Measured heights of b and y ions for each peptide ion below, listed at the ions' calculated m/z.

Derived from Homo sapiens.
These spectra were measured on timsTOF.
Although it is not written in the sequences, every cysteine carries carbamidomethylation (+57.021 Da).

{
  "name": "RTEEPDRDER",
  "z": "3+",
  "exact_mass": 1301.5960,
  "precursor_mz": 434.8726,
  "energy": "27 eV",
  "x": [787.369, 728.321, 613.294, 573.755, 564.749, 523.231, 516.241, 500.228, 419.188, 394.188, 387.199, 304.162, 288.148],
  "ab": [13, 68, 16, 48, 44, 56, 56, 58, 43, 93, 43, 100, 67],
  "annotation": ["y6", "b6", "b5", "y9^2+", "b9^2+", "y8^2+", "b4", "b8^2+", "y3", "y6^2+", "b3", "y2", "y4^2+"]
}

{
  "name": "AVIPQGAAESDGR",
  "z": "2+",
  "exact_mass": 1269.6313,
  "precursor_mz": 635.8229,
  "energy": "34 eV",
  "x": [1100.533, 987.449, 890.396, 762.338, 705.316, 637.367, 634.279, 566.330, 563.242],
  "ab": [14, 90, 100, 53, 58, 60, 27, 57, 95],
  "annotation": ["y11", "y10", "y9", "y8", "y7", "b7", "y6", "b6", "y5"]
}

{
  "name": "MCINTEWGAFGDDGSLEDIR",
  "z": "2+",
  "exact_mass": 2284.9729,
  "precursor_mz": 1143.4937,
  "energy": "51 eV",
  "x": [1294.591, 1223.554, 1210.502, 1076.485, 1019.464, 992.396, 935.375, 904.437, 789.410, 749.296, 645.357, 620.253, 532.273, 405.162, 403.230, 292.078, 288.203],
  "ab": [13, 24, 33, 48, 80, 90, 54, 33, 74, 40, 41, 75, 77, 82, 51, 41, 100],
  "annotation": ["y12", "y11", "b10", "y10", "y9", "b8", "b7", "y8", "y7", "b6", "y5", "b5", "y4", "b3", "y3", "b2", "y2"]
}

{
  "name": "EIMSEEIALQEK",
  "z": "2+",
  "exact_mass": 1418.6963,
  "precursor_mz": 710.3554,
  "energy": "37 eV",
  "x": [1046.536, 959.504, 830.462, 701.419, 588.335, 517.298, 404.214],
  "ab": [74, 44, 65, 19, 100, 45, 45],
  "annotation": ["y9", "y8", "y7", "y6", "y5", "y4", "y3"]
}

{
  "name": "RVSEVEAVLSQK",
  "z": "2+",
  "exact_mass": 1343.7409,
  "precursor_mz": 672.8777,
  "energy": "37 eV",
  "x": [1198.643, 1070.584, 983.552, 870.468, 774.436, 771.400, 700.362, 645.393, 574.356, 475.287],
  "ab": [40, 13, 56, 37, 47, 43, 57, 100, 16, 78],
  "annotation": ["b11", "b10", "b9", "b8", "y7", "b7", "b6", "y6", "y5", "y4"]
}

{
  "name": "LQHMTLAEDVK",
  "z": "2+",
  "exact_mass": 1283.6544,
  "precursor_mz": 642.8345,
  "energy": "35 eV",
  "x": [1043.519, 1039.488, 906.460, 795.418, 775.420, 724.381, 674.372, 611.297, 561.288, 510.249, 490.251, 379.209, 246.181],
  "ab": [71, 30, 18, 75, 100, 64, 63, 50, 76, 55, 99, 40, 81],
  "annotation": ["y9", "b9", "y8", "b7", "y7", "b6", "y6", "b5", "y5", "b4", "y4", "b3", "y2"]
}

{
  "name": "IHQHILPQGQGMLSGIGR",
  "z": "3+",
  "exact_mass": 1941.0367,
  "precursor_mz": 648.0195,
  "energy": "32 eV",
  "x": [1103.563, 1024.569, 975.504, 967.547, 918.483, 846.454, 839.489, 790.424, 782.425, 742.436, 733.403, 727.390, 713.895, 670.848, 657.353, 629.352, 605.328, 602.362, 600.811, 576.817, 516.268, 512.788, 489.278, 484.277, 420.248, 402.246, 379.209, 371.722, 345.224, 315.180],
  "ab": [39, 25, 17, 6, 24, 23, 12, 40, 18, 61, 11, 17, 26, 7, 34, 54, 100, 49, 40, 53, 31, 34, 46, 37, 25, 33, 53, 29, 29, 30],
  "annotation": ["y11", "b9", "y10", "b8", "y9", "y16^2+", "b7", "y8", "y15^2+", "b6", "y7", "b13^2+", "y14^2+", "b12^2+", "y13^2+", "b5", "b11^2+", "y6", "y12^2+", "b10^2+", "b4", "b9^2+", "y5", "b8^2+", "b7^2+", "y4", "b3", "b6^2+", "y3", "b5^2+"]
}

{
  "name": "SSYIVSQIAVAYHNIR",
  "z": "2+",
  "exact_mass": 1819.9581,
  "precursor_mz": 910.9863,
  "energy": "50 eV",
  "x": [1646.901, 1483.838, 1370.754, 1271.686, 1184.653, 1056.595, 949.499, 943.511, 878.462, 872.474, 773.405, 765.378, 702.368, 637.319, 550.287, 539.305, 451.219, 402.246, 338.135],
  "ab": [9, 25, 5, 27, 33, 59, 25, 100, 29, 28, 88, 46, 43, 23, 53, 71, 56, 52, 65],
  "annotation": ["y14", "y13", "y12", "y11", "y10", "y9", "b9", "y8", "b8", "y7", "y6", "b7", "y5", "b6", "b5", "y4", "b4", "y3", "b3"]
}

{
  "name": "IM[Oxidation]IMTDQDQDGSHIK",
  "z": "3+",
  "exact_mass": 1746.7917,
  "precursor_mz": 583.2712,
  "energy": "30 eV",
  "x": [1243.555, 1142.507, 849.384, 817.861, 744.343, 656.336, 622.281, 606.299, 541.309, 260.197],
  "ab": [6, 31, 16, 26, 55, 52, 100, 28, 35, 48],
  "annotation": ["y11", "y10", "b7", "y14^2+", "y13^2+", "y6", "y11^2+", "b5", "y5", "y2"]
}

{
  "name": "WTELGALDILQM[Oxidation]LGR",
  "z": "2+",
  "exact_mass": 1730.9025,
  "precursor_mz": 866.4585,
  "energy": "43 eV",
  "x": [1315.740, 1202.656, 1145.635, 1074.598, 961.514, 886.430, 846.487, 771.404, 733.403, 658.320, 620.318, 587.282, 492.260, 417.177, 288.134],
  "ab": [23, 100, 52, 42, 69, 30, 52, 53, 70, 100, 58, 85, 70, 67, 21],
  "annotation": ["y12", "y11", "y10", "y9", "y8", "b8", "y7", "b7", "y6", "b6", "y5", "b5", "y4", "b3", "b2"]
}

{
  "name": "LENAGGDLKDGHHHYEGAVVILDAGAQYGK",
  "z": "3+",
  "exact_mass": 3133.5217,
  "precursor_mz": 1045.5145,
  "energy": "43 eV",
  "x": [1320.644, 1221.096, 1163.582, 1000.964, 951.430, 922.463, 809.379, 741.348, 694.352, 623.315, 542.257, 367.198, 357.177],
  "ab": [47, 61, 43, 58, 100, 66, 49, 84, 60, 49, 31, 79, 51],
  "annotation": ["b26^2+", "b23^2+", "b22^2+", "b19^2+", "b18^2+", "y9", "y8", "b14^2+", "y7", "y6", "b6", "y3", "b3"]
}

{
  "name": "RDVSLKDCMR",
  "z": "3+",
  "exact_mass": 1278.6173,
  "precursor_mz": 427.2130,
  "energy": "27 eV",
  "x": [822.396, 709.312, 699.415, 581.217, 571.320, 553.260, 504.752, 466.190, 458.236, 371.204, 355.160, 306.159, 272.135],
  "ab": [92, 26, 38, 82, 69, 19, 56, 50, 100, 75, 57, 51, 48],
  "annotation": ["y6", "y5", "b6", "y4", "b5", "b9^2+", "y8^2+", "y3", "b4", "b3", "y5^2+", "y2", "b2"]
}